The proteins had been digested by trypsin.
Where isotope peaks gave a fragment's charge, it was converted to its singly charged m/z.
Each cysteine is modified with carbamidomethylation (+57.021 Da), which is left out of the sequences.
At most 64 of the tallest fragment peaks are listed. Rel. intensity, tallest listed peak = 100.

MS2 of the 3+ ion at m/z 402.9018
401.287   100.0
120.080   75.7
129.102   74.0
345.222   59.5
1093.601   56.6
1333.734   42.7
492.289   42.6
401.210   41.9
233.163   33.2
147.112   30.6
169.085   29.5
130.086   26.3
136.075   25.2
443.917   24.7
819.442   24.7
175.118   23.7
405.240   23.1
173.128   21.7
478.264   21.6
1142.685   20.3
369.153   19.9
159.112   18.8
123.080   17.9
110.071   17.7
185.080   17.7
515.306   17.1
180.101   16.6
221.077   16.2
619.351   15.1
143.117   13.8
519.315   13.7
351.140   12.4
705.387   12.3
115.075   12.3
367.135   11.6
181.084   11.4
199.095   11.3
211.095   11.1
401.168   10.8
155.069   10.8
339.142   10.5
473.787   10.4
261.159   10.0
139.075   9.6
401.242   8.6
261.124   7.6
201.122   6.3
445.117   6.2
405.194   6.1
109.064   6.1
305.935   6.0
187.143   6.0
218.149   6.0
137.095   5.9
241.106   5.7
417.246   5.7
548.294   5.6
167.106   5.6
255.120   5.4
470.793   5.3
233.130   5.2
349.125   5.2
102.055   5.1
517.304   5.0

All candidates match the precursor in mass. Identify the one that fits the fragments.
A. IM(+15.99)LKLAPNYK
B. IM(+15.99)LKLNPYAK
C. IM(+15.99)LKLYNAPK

Answer: B (IM(+15.99)LKLNPYAK).

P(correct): 0.99
Peaks accounted for:
129.102: y1-18
130.086: y1-17
136.075: imm Y
147.112: y1
201.122: y2-17
218.149: y2
233.130: a2
261.124: b2
417.246: y7^2+
473.787: y8^2+
478.264: y4
705.387: y6
1093.601: y9